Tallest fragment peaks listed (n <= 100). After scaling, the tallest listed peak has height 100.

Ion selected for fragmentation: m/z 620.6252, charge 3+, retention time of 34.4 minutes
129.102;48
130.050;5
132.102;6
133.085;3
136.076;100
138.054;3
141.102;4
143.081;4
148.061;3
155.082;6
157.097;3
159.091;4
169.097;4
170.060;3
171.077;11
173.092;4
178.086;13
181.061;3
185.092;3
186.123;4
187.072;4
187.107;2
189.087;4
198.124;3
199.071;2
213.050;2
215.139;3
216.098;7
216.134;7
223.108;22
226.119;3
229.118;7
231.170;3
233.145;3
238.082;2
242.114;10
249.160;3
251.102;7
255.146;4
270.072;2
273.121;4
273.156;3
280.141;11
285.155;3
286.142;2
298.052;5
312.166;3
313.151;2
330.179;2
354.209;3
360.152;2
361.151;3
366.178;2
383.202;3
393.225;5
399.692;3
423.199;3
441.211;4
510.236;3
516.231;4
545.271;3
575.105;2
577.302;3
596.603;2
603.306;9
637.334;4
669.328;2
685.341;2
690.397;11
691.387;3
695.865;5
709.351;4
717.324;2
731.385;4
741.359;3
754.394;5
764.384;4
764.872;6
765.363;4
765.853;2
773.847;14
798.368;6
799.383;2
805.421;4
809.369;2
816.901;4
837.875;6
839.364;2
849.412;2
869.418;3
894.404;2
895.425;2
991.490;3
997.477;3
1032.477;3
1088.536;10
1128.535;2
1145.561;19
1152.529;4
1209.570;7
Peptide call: YSQGSKGPGEDFRM[Oxidation]ATL
Certainty: 99%
PTMs: oxidation on M14 | Formula: C79H122N22O28S | Monoisotopic mass: 1858.8520 Da | Bond coverage: 9 of 16 | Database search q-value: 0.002 | Taxon: Homo sapiens | Neutral mass: 1858.854 Da | Order not shown by the fragments: Y1-S2, G4-S5, P8-E10, F12-A15
Fragment assignments:
- 132.102: y(1)
- 233.145: y(2)
- 754.394: y(6)
- 869.418: y(7)
- 1152.529: y(10)
- 1209.570: y(11)
- 669.328: y(12)^2
- 741.359: y(14)^2
- 251.102: b(2)
- 215.139: y(2)-H2O
- 690.397: y(6)-CH4SO
- 805.421: y(7)-CH4SO
- 991.490: y(9)-CH4SO
- 1088.536: y(10)-CH4SO
- 1145.561: y(11)-CH4SO
- 637.334: y(12)-CH4SO^2
- 361.151: b(3)-H2O
- 423.199: b(9)-NH3^2
- 223.108: a(2)
- 255.146: int. GSK-H2O
- 273.121: int. SQG
- 273.156: int. GSK
- 330.179: int. GSKG
- 360.152: int. SQGS
- 136.076: Imm-Y

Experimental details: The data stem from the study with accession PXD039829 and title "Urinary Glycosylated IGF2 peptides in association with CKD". Organism of origin: Homo sapiens. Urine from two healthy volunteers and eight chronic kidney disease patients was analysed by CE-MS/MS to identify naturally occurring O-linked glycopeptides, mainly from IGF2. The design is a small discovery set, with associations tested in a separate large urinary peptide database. The analysis was done without digesting the sample with a protease.